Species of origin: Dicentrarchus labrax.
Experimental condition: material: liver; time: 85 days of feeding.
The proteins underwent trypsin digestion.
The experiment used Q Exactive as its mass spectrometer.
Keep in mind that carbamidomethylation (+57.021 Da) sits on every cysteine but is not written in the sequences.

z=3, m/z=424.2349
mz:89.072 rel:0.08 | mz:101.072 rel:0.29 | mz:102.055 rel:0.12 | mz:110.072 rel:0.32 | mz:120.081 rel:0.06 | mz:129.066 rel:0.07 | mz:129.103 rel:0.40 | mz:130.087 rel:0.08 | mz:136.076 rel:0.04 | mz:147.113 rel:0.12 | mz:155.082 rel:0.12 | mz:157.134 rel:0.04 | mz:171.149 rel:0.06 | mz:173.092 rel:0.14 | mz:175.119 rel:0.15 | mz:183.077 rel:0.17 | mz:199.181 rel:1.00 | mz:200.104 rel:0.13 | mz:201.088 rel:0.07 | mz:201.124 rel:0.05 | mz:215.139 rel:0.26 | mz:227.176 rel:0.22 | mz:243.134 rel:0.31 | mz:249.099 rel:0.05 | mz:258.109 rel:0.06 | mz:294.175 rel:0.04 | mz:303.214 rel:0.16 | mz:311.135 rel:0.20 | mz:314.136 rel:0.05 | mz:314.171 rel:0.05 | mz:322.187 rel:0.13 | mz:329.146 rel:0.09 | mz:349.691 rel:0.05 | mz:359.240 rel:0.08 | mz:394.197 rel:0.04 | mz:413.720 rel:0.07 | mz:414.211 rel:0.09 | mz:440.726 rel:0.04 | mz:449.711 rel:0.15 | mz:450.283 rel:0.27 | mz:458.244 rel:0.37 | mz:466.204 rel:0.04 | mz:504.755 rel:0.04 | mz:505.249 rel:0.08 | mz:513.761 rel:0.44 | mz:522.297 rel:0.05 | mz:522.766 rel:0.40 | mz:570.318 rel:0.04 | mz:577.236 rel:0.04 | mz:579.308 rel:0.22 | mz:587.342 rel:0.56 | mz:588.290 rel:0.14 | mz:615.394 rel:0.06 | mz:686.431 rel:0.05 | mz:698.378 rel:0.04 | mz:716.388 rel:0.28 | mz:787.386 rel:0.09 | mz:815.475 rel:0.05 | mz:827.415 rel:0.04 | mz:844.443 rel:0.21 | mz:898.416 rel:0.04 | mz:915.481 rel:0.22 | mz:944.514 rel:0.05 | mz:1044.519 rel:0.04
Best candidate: LLEAQEHFRK
Estimated confidence: firm, 99%
Chemical formula: C57H91N17O16
Calculated mass: 1269.6830 Da
Intensity explained: 81%
Bonds covered: 9 of 9
From protein: Spectrin alpha chain, non-erythrocytic 1 (sptan1, A0A8C4ER16)
Protein's organism: Dicentrarchus labrax
Precursor neutral mass: 1269.683 Da
Annotation: 147.113 (y1), 303.214 (y2), 450.283 (y3), 587.342 (y4), 294.175 (y4(2+)), 716.388 (y5), 844.443 (y6), 915.481 (y7), 458.244 (y7(2+)), 1044.519 (y8), 522.766 (y8(2+)), 579.308 (y9(2+)), 227.176 (b2), 129.103 (y1-H2O), 130.087 (y1-NH3), 570.318 (y4-NH3), 698.378 (y5-H2O), 349.691 (y5-H2O(2+)), 827.415 (y6-NH3), 413.720 (y6-H2O(2+)), 414.211 (y6-NH3(2+)), 513.761 (y8-H2O(2+)), 199.181 (a2), 173.092 (int. EA-CO), 183.077 (int. EA-H2O), 200.104 (int. AQ), 201.088 (int. EA), 215.139 (int. LE-CO), 243.134 (int. LE), 258.109 (int. QE), 311.135 (int. EAQ-H2O), 314.171 (int. LEA), 329.146 (int. EAQ), 466.204 (int. AQEH), 101.072 (Imm-Q), 102.055 (Imm-E), 110.072 (Imm-H), 120.081 (Imm-F)